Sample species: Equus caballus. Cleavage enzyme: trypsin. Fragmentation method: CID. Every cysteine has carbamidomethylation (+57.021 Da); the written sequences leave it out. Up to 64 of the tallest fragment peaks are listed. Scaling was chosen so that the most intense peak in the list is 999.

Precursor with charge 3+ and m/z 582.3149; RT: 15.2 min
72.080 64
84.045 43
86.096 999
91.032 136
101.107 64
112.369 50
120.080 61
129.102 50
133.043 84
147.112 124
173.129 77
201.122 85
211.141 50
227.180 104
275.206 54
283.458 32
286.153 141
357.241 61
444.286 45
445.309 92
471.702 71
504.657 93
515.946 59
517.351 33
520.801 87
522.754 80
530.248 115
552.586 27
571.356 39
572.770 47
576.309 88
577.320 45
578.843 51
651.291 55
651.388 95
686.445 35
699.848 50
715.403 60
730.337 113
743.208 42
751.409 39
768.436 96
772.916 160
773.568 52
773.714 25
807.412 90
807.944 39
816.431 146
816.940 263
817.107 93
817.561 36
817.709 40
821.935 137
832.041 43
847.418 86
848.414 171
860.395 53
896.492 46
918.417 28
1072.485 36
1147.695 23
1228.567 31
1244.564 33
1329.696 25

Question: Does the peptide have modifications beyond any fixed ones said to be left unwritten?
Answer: Nope.

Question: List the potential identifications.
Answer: LSDEERETVLQGLKK
Estimated probability: 99%

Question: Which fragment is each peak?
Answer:
- y1, 147.112
- y2, 275.206
- y4, 445.309
- y6, 686.445
- y12++, 715.403
- y13++, 772.916
- y14++, 816.431
- b2, 201.122
- b6, 730.337
- b9++, 530.248
- y1-H2O, 129.102
- a2, 173.129
- precursor-H2O+++, 576.309
- immonium V, 72.080
- immonium E-H2O, 84.045
- immonium L/I, 86.096
- immonium K, 101.107
- y14++ isotope, 816.940